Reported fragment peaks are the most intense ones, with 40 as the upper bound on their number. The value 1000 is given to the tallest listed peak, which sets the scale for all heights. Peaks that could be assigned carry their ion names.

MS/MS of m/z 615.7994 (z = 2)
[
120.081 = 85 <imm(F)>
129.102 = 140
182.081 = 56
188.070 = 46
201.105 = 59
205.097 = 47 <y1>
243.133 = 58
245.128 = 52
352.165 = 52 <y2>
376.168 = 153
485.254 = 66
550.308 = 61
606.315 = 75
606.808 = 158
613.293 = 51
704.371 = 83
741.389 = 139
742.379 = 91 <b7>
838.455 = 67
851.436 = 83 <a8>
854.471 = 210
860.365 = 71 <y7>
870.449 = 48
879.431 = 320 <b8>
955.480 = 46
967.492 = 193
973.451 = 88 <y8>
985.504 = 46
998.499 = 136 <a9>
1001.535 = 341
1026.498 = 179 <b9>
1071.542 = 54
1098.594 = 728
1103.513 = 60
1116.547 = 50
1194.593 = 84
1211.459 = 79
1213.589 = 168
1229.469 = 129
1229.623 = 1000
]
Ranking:
* KELGEGQHFW 99%
Mods: none
Monoisotopic mass: 1229.5829 Da
Precursor error: +1.1 ppm
Matched intensity: 20%
Bonds covered: 5 of 9
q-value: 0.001
Apparently also in the isolation window: MPFIKSQHEL, 2+, precursor 615.32. Ions: b3 at 376.168; y5 at 613.293; y6 at 741.389; y7 at 854.471; y8 at 1001.535; y9 at 1098.594

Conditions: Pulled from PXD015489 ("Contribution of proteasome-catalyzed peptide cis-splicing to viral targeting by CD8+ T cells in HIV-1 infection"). The sample was taken from Homo sapiens. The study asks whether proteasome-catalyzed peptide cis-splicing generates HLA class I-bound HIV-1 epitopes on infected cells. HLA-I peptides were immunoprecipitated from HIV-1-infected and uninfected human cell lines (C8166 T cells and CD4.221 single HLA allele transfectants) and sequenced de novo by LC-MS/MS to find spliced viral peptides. Sample details: strain: C8166; material: T cell line cells; treatment: HIV-1 IIIB infection; extract: HLA class I-bound peptides (W6/32 immunoprecipitation). The experiment did not involve protease digestion of the sample. The mass spectrometer was Orbitrap Fusion Lumos.